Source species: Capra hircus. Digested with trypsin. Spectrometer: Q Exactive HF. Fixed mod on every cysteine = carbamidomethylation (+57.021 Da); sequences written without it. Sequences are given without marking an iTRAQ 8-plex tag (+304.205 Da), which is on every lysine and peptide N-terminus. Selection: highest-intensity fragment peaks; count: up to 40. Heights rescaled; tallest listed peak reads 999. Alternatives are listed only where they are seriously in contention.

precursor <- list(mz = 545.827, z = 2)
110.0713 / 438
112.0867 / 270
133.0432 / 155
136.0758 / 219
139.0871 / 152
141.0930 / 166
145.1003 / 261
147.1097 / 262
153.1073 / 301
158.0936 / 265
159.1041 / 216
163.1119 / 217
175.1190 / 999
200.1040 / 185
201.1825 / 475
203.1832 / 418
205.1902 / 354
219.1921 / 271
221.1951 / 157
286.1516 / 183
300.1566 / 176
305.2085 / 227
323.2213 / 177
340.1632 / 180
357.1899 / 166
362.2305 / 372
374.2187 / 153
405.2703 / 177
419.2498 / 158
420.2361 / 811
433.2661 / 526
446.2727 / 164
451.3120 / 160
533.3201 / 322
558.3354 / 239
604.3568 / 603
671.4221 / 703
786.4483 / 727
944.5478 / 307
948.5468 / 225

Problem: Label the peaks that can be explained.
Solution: 175.1190 (y1 +R), 374.2187 (y3 +AQ), 558.3354 (y5 +AI), 671.4221 (y6 +I), 420.2361 (b1 +D), 533.3201 (b2 +I), 604.3568 (b3 +A), 158.0936 (y1-NH3), 286.1516 (y2-NH3), 357.1899 (y3-NH3), 112.0867 (imm(R-NH3))

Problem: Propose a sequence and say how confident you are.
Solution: DIAIAQR (prob. 95%)

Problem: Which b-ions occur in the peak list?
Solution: b1, b2 and b3.

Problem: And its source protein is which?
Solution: MORC family CW-type zinc finger 2 (MORC2, A0A452FN29), residues 453 to 459; the same sequence is also encoded elsewhere (other genes: 4).

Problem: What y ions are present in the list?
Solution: y1, y3, y5 and y6.

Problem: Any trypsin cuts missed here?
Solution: None.